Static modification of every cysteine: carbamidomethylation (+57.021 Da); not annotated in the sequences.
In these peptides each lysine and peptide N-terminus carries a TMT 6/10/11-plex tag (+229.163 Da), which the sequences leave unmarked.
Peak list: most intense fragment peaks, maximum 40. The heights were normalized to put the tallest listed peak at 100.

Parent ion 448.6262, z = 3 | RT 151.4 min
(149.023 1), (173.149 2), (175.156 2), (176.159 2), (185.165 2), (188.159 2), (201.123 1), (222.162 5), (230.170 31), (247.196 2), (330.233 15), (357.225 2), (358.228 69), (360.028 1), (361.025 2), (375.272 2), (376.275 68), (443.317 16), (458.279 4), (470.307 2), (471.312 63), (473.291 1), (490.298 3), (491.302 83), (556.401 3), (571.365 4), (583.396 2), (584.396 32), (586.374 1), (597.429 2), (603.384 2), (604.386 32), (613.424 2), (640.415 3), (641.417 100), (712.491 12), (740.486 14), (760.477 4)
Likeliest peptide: QILGVIDK, probability 0.99
Chemical formula: C56[13C]8H112N12[15N]2O16
Theoretical neutral mass: 1342.8590 Da
Precursor error: -1.6 ppm
Intensity explained: 92%
Bond coverage: 7 of 7
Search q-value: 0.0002
From protein: Caprin-1 (CAPRIN1, Q14444)
Order not fixed by the main ion series: none
Annotated peaks: [(230.170, "whole tag"), (330.233, "a1"), (358.228, "b1"), (376.275, "y1"), (443.317, "a2"), (471.312, "b2"), (473.291, "y2-H2O"), (491.302, "y2"), (556.401, "a3"), (584.396, "b3"), (586.374, "y3-H2O"), (604.386, "y3"), (613.424, "a4"), (641.417, "b4"), (712.491, "a5"), (740.486, "b5"), (760.477, "y5")]

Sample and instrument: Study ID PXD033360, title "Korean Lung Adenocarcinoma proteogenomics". Sample from Homo sapiens. Sample details: material: lung tissue; clinical group: never-smoker lung adenocarcinoma without EGFR or ALK alteration; extract: tryptic peptides, high-pH reversed-phase fraction, global proteome; fraction: 19. Digest: trypsin. Mass spectrometer Q Exactive, fragmentation HCD.